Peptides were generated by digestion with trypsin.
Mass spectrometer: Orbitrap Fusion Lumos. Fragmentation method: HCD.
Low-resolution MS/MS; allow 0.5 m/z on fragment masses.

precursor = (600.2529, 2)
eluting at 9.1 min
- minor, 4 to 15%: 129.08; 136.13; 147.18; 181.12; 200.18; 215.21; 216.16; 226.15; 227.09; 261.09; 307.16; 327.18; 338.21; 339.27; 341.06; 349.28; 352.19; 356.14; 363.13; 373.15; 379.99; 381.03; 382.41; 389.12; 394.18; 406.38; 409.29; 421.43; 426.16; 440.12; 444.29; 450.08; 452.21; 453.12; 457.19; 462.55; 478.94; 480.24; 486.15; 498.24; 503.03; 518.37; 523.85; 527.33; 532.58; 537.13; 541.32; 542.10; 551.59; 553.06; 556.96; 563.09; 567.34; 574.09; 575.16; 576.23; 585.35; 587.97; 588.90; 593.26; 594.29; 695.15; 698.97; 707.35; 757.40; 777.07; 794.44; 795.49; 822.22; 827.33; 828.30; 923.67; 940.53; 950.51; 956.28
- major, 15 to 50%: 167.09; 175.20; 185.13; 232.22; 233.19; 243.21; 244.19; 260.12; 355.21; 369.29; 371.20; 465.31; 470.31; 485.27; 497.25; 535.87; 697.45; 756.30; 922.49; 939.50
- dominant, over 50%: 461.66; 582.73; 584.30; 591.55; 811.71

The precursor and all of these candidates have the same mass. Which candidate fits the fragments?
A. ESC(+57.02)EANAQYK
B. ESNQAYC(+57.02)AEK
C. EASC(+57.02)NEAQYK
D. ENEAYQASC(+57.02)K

D
The matched b and y ions number 2 for A, 3 for B, 3 for C and 13 for D.

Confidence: almost certain
Peak annotations: 147.18 = y1, 307.16 = y2, 394.18 = y3, 465.31 = y4, 593.26 = y5, 756.30 = y6, 827.33 = y7, 956.28 = y8, 535.87 = y9++, 373.15 = b3, 444.29 = b4, 129.08 = y1-H2O, 576.23 = y5-NH3, 226.15 = b2-H2O, 355.21 = b3-H2O, 426.16 = b4-H2O, 591.55 = p-H2O++, 136.13 = imm. Y, 594.29 = y5 iso1, 757.40 = y6 iso1, 828.30 = y7 iso1